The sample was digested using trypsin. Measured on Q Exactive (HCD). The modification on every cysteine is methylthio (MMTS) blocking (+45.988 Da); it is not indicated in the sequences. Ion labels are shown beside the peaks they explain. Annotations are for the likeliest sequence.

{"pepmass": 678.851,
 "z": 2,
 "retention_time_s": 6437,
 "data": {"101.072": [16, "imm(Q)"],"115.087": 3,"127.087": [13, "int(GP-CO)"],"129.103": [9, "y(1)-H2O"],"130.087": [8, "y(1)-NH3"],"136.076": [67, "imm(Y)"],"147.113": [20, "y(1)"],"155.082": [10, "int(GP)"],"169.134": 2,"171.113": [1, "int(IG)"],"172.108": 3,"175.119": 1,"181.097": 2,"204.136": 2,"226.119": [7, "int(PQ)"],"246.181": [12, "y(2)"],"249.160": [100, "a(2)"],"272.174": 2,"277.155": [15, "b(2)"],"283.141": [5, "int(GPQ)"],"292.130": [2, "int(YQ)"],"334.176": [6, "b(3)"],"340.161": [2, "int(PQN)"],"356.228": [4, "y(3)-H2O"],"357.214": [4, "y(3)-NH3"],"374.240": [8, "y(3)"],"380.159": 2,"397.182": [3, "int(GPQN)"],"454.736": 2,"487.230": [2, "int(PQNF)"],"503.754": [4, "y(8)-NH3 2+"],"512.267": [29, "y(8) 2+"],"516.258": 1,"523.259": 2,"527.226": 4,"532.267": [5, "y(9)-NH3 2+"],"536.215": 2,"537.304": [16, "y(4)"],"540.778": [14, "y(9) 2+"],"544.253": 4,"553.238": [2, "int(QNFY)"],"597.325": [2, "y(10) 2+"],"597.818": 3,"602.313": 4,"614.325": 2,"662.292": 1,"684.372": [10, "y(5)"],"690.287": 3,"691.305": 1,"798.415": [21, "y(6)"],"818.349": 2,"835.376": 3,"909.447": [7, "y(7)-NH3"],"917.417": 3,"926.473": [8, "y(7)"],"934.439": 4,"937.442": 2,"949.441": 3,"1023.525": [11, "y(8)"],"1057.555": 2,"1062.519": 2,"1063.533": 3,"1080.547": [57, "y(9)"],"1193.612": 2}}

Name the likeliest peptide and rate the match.
YIGPQNFYQVK
Est. probability: 99%
Other possibilities: nothing close

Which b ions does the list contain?
b2 and b3.